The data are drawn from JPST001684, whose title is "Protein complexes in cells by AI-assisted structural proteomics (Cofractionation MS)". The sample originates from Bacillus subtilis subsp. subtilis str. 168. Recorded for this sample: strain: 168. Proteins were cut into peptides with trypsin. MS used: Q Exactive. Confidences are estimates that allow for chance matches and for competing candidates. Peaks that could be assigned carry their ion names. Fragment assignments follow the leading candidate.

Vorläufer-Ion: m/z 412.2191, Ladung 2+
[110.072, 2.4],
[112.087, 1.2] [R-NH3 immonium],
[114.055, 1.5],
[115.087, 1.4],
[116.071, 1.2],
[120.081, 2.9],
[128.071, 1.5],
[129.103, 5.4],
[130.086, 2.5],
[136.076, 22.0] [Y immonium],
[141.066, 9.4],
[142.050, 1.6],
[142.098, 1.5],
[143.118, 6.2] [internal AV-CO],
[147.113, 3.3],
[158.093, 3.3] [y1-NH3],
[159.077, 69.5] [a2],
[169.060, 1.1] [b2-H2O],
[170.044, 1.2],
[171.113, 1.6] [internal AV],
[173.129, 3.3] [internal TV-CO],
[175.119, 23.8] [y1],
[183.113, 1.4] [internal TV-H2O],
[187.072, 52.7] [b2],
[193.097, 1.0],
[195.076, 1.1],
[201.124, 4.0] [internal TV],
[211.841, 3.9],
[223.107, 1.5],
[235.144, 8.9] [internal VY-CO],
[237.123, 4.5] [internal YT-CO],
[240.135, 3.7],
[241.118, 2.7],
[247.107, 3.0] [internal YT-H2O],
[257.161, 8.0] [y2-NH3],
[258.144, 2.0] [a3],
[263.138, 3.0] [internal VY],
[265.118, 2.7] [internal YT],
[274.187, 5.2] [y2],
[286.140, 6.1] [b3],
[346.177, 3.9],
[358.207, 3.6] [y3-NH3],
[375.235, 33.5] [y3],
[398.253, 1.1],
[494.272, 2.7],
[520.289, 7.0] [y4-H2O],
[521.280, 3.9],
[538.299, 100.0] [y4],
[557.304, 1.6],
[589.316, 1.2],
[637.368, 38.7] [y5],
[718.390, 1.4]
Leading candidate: DAVYTVR 0.99
Mods: none
Elemental formula: C36H58N10O12
Precursor error: +0.1 ppm
Share of listed intensity explained: 86%
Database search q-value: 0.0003